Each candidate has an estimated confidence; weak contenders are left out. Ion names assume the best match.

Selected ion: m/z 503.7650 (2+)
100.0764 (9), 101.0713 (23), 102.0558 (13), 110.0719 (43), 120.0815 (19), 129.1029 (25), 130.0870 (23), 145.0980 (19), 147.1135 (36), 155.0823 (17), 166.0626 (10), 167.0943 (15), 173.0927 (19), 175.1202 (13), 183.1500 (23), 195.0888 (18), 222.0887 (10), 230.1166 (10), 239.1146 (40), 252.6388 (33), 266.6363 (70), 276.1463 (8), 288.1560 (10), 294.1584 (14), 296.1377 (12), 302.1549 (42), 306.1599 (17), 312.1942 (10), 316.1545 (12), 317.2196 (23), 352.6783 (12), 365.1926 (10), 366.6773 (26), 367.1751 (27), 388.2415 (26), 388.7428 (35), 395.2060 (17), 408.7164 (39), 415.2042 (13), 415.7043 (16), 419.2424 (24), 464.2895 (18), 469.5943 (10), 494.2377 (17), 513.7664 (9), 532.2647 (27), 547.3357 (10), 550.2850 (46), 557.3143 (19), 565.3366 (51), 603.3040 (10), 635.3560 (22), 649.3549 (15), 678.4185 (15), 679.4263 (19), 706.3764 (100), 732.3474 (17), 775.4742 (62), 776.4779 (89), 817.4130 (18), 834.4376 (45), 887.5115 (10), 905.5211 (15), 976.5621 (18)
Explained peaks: y1 +R = 175.1202, y2 +M = 306.1599, y3 +L = 419.2424, y4 +M = 550.2850, y5 +V = 649.3549, y6 +G = 706.3764, y7 +Q = 834.4376, b2 +AT = 173.0927, y7-NH3 = 817.4130, b2-H2O = 155.0823, a2 = 145.0980, imm(Q) = 101.0713
Best candidate: ATQGVMLMR, 99%
Mods: none
Monoisotopic mass: 1005.5100 Da
Precursor mass error: +5.4 ppm
Share of listed intensity explained: 23%
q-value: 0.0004
Source protein: DNA gyrase subunit A (gyrA, A0A1M6D0Y0)
Location: 784-792
Precursor neutral mass: 1005.515 Da

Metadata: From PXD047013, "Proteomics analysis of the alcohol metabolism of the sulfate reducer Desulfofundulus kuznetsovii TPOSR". Organism: Desulfofundulus sp. TPOSR. Recorded for this sample: strain: TPOSR (DSM 110707); genome: GCF_011393055.1; material: cells; treatment: lactate (20 mM) as electron donor; time: mid-exponential phase. Protein digestion was performed with trypsin. Measured on Orbitrap Exploris 480 (HCD).